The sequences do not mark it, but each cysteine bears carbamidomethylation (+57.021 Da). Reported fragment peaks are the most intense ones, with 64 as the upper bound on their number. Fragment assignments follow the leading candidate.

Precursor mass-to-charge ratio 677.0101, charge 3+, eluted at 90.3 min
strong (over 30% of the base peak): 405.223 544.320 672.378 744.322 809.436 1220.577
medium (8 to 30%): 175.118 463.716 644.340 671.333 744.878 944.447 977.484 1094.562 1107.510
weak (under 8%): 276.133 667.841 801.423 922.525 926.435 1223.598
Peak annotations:
m/z 175.118: y1
m/z 544.320: y5
m/z 672.378: y6
m/z 809.436: y7
m/z 405.223: y7^2+
m/z 922.525: y8
m/z 744.322: b7
m/z 944.447: b9
m/z 1107.510: b10
m/z 1220.577: b11
m/z 926.435: b9-H2O
m/z 463.716: b9-H2O^2+
m/z 671.333: p-NH3^3+
Peptide: RDNSAAEVTYLHQGIAQR - 90%
Elemental formula: C85H137N29O29
Theoretical neutral mass: 2028.0137 Da
Mass error: -2.6 ppm
Cleavages seen: 7 of 17

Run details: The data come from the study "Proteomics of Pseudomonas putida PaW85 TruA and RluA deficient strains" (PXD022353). Derived from Pseudomonas putida KT2440. Sample conditions: strain: PaW85 (KT2440 isogenic); material: whole cells; genotype: wild type; medium: M9 glucose + casamino acids; time: mid-log phase. The protease here was trypsin. The instrument used was LTQ Orbitrap XL.